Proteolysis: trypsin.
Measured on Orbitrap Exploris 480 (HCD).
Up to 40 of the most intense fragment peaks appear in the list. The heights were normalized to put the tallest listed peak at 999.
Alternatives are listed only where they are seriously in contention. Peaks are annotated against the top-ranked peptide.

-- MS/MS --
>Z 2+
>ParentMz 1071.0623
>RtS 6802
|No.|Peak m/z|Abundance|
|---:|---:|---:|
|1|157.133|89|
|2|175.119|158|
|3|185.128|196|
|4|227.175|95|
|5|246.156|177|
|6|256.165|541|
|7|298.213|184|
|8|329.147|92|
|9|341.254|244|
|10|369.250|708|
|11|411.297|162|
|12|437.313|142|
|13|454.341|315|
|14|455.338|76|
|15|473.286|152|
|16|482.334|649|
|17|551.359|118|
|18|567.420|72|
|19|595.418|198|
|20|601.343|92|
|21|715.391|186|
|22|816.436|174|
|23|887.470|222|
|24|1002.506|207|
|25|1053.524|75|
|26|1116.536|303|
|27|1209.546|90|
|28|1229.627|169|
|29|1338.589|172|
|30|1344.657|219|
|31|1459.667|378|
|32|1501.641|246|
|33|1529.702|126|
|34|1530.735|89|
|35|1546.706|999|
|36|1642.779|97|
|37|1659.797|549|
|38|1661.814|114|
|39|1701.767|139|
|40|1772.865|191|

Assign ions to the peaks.
1546.706 y14, 369.250 b4, 482.334 b5, 1659.797 y15, 256.165 b3, 1459.667 y13, 454.341 a5, 1116.536 y10, 341.254 a4, 887.470 y8, 1344.657 y12, 1002.506 y9, 595.418 b6, 185.128 b2, 1772.865 y16, 715.391 y6, 298.213 ALL internal, 246.156 y2, 816.436 y7, 1229.627 y11, 411.297 ALLL internal, 175.119 y1, 473.286 y4, 1529.702 y14-NH3, 1642.779 y15-NH3, 227.175 LL internal, 601.343 y5, 157.133 a2, 567.420 a6

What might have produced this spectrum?
1. LAALLLSDDLNDATNQNLAR (confidence 0.99)

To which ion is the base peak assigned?
The peak at m/z 1546.706 comes from y14, that is, the last 14 residues (SDDLNDATNQNLAR), charge 1+.